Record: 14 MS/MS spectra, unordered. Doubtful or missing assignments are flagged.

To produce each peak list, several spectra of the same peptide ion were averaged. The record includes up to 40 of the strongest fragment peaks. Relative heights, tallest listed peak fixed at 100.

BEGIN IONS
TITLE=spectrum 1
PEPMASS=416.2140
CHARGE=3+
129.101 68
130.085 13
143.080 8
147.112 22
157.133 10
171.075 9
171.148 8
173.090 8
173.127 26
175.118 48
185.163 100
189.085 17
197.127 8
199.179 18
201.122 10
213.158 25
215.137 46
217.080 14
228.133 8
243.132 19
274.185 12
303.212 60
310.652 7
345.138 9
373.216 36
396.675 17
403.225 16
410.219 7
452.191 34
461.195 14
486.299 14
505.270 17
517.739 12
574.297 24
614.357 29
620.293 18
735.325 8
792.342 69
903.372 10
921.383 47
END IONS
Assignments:
175.118	y1
185.163	a2
213.158	b2
215.137	int(IE-CO)
243.132	int(IE)
303.212	y2
310.652	y5(2+)
396.675	y7(2+)
452.191	y8-H2O(2+)
461.195	y8(2+)
505.270	y4
517.739	y9(2+)
620.293	y5
735.325	y6
792.342	y7
903.372	y8-H2O
921.383	y8
Best candidate: VIIEGDDSDKR
ID confidence: 99%
PTMs: none
Molecular formula: C51H87N15O21
Theoretical neutral mass: 1245.6201 Da
Bonds covered: 8 of 10

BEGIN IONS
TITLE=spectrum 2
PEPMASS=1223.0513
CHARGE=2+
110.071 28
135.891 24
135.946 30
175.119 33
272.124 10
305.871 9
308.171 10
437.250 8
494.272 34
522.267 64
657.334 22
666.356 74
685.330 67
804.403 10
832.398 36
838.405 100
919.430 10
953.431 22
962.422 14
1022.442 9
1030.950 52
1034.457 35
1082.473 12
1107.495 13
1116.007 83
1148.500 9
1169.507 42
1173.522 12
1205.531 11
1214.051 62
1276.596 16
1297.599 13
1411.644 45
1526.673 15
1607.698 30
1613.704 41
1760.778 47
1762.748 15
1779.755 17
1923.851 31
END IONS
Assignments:
110.071	imm H
175.119	y1
272.124	b3
308.171	int(GLH)
437.250	y3
494.272	a5
522.267	b5
657.334	a6
666.356	y5
685.330	b6
804.403	a7
832.398	b7
838.405	y7
919.430	b8
953.431	y8
962.422	y16(2+)
1022.442	y17-NH3(2+)
1030.950	y17(2+)
1034.457	b9
1082.473	y9
1107.495	y19-NH3(2+)
1116.007	y19(2+)
1148.500	b10
1169.507	y10
1173.522	y20(2+)
1214.051	precursor-H2O(2+)
1276.596	b11
1297.599	y11
1411.644	y12
1526.673	y13
1607.698	b14
1613.704	y14
1760.778	y15
1779.755	b16
1923.851	y16
Best candidate: VDGLHYFSDNKSEDGDQTYVR
ID confidence: 99%
PTMs: none
Molecular formula: C105H153N29O39
Theoretical neutral mass: 2444.0880 Da
Bonds covered: 17 of 20

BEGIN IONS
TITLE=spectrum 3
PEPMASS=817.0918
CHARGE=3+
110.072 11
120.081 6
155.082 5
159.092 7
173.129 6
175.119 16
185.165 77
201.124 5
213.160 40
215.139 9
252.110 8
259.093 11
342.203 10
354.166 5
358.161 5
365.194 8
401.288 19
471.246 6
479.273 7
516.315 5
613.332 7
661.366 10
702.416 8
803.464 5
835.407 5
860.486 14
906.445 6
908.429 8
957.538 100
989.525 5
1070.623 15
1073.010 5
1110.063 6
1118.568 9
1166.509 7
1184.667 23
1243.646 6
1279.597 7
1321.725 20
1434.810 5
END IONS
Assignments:
110.072	imm H
155.082	int(PG)
159.092	imm W
175.119	y1
185.165	a2
213.160	b2
259.093	int(EE)
342.203	b3
358.161	int(LED)
401.288	y3
471.246	b4
479.273	y9(2+)
516.315	y4
702.416	y6
803.464	y7
860.486	y8
957.538	y9
1070.623	y10
1110.063	y19-H2O(2+)
Best candidate: VLEELEDWLHN[+0.9840]LPGTSVDILR
ID confidence: 99%
PTMs: deamidation on N11
Molecular formula: C110H173N27O36
Theoretical neutral mass: 2448.2537 Da
Bonds covered: 11 of 20
Organism: Escherichia coli

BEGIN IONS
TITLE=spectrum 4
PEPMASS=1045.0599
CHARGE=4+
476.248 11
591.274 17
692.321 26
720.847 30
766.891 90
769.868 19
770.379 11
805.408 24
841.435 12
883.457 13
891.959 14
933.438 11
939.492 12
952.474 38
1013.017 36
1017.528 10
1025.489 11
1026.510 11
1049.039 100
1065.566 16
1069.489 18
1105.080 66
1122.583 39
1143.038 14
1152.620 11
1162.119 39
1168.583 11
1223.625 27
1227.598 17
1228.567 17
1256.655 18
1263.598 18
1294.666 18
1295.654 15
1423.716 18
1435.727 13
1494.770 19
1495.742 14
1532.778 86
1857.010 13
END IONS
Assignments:
766.891	y14(2+)
841.435	b16(2+)
891.959	b17(2+)
939.492	b18-H2O(2+)
1013.017	b19(2+)
1105.080	b21(2+)
1152.620	b22-H2O(2+)
1435.727	y13
1532.778	y14
Best candidate: VGHLNLTDSDTSRLTATLEALIPLLPPEYASGVIWAQSK
ID confidence: 60%
Competing matches: something unlisted 40%

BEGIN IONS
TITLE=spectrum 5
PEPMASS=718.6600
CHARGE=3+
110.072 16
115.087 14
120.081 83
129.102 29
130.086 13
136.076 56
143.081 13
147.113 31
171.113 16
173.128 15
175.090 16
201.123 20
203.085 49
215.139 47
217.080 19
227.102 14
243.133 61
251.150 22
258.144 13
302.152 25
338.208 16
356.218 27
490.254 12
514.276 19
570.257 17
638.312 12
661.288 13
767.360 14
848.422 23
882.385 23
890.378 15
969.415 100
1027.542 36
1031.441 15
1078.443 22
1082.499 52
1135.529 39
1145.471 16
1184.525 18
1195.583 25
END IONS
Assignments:
120.081	imm F
173.128	a2
201.123	b2
661.288	b13(2+)
890.378	y8
1078.443	y10
Best candidate: VTEGEN[+0.9840]GKFIGMGEIDDEGR
ID confidence: 60%
Competing matches: something unlisted 40%

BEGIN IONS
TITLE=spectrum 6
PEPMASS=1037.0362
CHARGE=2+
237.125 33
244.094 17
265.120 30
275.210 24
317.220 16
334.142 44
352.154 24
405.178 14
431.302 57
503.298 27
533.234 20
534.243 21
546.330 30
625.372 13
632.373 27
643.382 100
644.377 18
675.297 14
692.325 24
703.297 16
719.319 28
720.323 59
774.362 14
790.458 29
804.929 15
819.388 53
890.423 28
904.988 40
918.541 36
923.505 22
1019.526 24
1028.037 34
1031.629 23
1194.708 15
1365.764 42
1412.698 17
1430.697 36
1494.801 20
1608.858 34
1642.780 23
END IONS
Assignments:
237.125	a2
244.094	int(NE)
265.120	b2
275.210	y2
334.142	b3-H2O
352.154	b3
431.302	y4
546.330	y5
643.382	y6
644.377	y6 iso1
790.458	y7
804.929	y14(2+)
904.988	y16(2+)
918.541	y8
1028.037	precursor-H2O(2+)
1031.629	y9
1194.708	y10
1365.764	y12
1412.698	b12-H2O
1430.697	b12
1494.801	y13
1608.858	y14
1642.780	b14
Best candidate: TYSINEGNYIKFPN[+0.9840]GVKK
ID confidence: 99%
PTMs: deamidation on N14
Molecular formula: C95H145N23O29
Theoretical neutral mass: 2072.0579 Da
Bonds covered: 13 of 17
Organism: Escherichia coli

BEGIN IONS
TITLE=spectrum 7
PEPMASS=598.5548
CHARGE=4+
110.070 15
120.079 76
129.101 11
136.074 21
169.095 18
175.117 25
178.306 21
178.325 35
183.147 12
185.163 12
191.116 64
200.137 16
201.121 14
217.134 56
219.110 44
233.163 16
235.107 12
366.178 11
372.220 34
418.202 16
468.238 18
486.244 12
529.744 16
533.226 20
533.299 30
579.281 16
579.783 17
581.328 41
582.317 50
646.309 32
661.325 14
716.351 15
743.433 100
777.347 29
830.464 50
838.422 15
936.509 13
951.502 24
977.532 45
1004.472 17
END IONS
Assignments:
110.070	imm H
175.117	y1
418.202	y3
533.226	y4
579.281	b11-H2O(2+)
579.783	b11-H2O(2+) iso1
646.309	y5
777.347	y6
1004.472	y9
Best candidate: VPPHSIEAEQSVLGGLMLDNER
ID confidence: 90%
PTMs: none
Molecular formula: C102H167N29O35S
Theoretical neutral mass: 2390.1900 Da
Bonds covered: 6 of 21
Organism: Escherichia coli

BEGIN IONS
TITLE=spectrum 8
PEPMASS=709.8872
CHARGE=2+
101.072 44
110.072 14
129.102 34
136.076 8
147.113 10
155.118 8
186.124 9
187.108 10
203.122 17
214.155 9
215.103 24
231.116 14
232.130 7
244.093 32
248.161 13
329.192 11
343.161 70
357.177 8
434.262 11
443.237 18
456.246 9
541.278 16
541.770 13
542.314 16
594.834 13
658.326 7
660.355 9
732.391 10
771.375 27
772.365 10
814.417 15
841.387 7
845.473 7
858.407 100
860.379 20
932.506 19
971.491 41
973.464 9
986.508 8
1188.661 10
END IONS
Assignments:
101.072	imm Q
129.102	y1-H2O
147.113	y1
203.122	a2
231.116	b2
248.161	y2
594.834	y12(2+)
660.355	y13(2+)
732.391	y7
845.473	y8
932.506	y9
1188.661	y12
Best candidate: VMAGKSLAEQGVTK
ID confidence: 99%
PTMs: none
Molecular formula: C60H107N17O20S
Theoretical neutral mass: 1417.7599 Da
Bonds covered: 7 of 13
Organism: Escherichia coli

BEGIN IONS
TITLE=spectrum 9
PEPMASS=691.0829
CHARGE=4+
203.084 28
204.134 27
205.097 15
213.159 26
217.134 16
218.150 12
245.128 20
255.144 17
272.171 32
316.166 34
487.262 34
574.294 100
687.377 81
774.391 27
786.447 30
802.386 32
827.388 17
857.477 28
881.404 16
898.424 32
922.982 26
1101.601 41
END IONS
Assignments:
213.159	b2
217.134	int(PF-CO)
245.128	int(PF)
255.144	y2-NH3
272.171	y2
316.166	int(PFA)
487.262	y4
574.294	y5
687.377	y6
786.447	y7
827.388	b8
857.477	y8
881.404	b9-NH3
898.424	b9
1101.601	y10
Best candidate: VLGENGQEAVGSMGDDTPFAVLSSQPR
ID confidence: 90%
PTMs: none
Molecular formula: C116H185N33O43S
Theoretical neutral mass: 2760.3025 Da
Bonds covered: 10 of 26
Organism: Escherichia coli

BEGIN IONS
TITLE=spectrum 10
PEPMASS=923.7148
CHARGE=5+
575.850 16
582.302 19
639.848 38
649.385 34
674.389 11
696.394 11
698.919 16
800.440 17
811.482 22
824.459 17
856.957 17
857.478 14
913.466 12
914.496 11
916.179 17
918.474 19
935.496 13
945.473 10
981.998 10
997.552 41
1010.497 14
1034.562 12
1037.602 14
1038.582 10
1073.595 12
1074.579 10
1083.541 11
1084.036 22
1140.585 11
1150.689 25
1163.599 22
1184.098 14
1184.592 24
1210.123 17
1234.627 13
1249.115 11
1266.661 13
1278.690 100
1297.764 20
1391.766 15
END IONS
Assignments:
575.850	b12(2+)
639.848	y11(2+)
649.385	b13(2+)
674.389	y6
696.394	y12(2+)
698.919	b14(2+)
916.179	y25(3+)
997.552	y27(3+)
1037.602	b11
1073.595	y29(3+)
1150.689	b12
1278.690	y11
1297.764	b13
1391.766	y12
Best candidate: VAVAGSVKVPELFVVEPFPAVHHLVSTITAQLPEQLHASDLLR
ID confidence: 60%
Competing matches: something unlisted 40%

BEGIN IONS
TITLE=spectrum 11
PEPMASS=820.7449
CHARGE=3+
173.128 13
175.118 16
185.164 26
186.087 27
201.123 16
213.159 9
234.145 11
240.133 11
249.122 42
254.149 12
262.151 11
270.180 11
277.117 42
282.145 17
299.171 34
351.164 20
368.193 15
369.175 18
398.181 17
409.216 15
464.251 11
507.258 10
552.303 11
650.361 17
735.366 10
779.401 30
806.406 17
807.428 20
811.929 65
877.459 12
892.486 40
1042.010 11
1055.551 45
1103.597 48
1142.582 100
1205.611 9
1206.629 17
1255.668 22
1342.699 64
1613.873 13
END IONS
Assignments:
175.118	y1
185.164	a2
213.159	b2
270.180	b3
552.303	y9(2+)
807.428	y13(2+)
1103.597	y9
1613.873	y13
Best candidate: VIGMEN[+0.9840]AMPWNLPADLAWFKR
ID confidence: 90%
PTMs: deamidation on N6
Molecular formula: C114H170N28O29S2
Theoretical neutral mass: 2459.2130 Da
Bonds covered: 5 of 20
Organism: Escherichia coli

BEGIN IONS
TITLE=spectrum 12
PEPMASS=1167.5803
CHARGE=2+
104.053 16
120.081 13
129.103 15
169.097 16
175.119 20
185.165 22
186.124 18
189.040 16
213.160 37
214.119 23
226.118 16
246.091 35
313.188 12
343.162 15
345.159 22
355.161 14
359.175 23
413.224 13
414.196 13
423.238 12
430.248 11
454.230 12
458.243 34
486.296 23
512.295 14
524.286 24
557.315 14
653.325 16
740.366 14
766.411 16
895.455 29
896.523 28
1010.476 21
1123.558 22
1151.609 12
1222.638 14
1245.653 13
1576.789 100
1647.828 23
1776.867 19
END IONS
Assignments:
104.053	imm M
120.081	imm F
169.097	int(AP)
175.119	y1
185.165	a2
213.160	b2
226.118	int(PQ)
355.161	int(PQE)
423.238	y3
454.230	int(PQEV)
524.286	y4
653.325	y5
740.366	y12(2+)
766.411	y6
895.455	y7
1010.476	y8
1123.558	y9
1222.638	y10
1576.789	y13
1647.828	y14
1776.867	y15
Best candidate: VLMN[+0.9840]VEAPQEVIDELETTFR
ID confidence: 99%
PTMs: deamidation on N4
Molecular formula: C102H164N24O36S
Theoretical neutral mass: 2333.1461 Da
Bonds covered: 14 of 19
Organism: Escherichia coli

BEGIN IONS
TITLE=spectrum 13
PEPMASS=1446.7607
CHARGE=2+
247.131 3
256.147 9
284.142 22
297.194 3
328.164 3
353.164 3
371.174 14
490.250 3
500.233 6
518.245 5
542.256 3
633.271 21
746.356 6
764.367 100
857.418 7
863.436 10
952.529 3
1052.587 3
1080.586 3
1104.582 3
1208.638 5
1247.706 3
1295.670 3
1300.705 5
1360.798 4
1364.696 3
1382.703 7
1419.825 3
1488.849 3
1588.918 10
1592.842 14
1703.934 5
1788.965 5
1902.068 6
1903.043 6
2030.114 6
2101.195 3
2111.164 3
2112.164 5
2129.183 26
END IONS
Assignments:
247.131	y2
256.147	int(PW-CO)
284.142	int(PW)
297.194	int(PAK)
328.164	b3
353.164	int(PWS-H2O)
371.174	int(PWS)
518.245	int(PWSF)
542.256	b5
633.271	int(PWSFD)
746.356	y6-H2O
764.367	y6
863.436	y7
1104.582	y10
1208.638	b11
1295.670	b12
1300.705	y12
1364.696	b13-H2O
1382.703	b13
1592.842	b15
1788.965	b17
2030.114	b20
2101.195	a21
2111.164	b21-H2O
2112.164	b21-NH3
2129.183	b21
Best candidate: VNNVDPAKLQESSPLPVLGAVPWSFDL
ID confidence: 90%
PTMs: none
Molecular formula: C133H206N32O40
Theoretical neutral mass: 2891.5069 Da
Bonds covered: 10 of 26
Organism: Escherichia coli

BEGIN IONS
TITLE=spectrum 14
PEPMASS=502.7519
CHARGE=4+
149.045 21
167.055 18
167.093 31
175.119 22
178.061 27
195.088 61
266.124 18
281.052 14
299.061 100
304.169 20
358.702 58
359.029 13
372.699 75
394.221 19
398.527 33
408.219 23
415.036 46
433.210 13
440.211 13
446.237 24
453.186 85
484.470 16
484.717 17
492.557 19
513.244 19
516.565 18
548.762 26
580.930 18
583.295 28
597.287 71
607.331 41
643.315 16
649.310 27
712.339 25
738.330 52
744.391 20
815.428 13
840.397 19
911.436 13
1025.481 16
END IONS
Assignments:
175.119	y1
304.169	b5(2+)
372.699	b6(2+)
398.527	y11(3+)
408.219	b7(2+)
446.237	y4
513.244	y9(2+)
548.762	y10(2+)
583.295	y5
597.287	y11(2+)
607.331	b5
712.339	y6
744.391	b6
815.428	b7
840.397	y7
911.436	y8
1025.481	y9
Best candidate: VHRVN[+0.9840]HAPANAQEHEAAR
ID confidence: 99%
PTMs: deamidation on N5
Molecular formula: C83H130N32O27
Theoretical neutral mass: 2006.9783 Da
Bonds covered: 11 of 17
Organism: Escherichia coli

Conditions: Organism(s): Escherichia coli. Ions fragmented via HCD.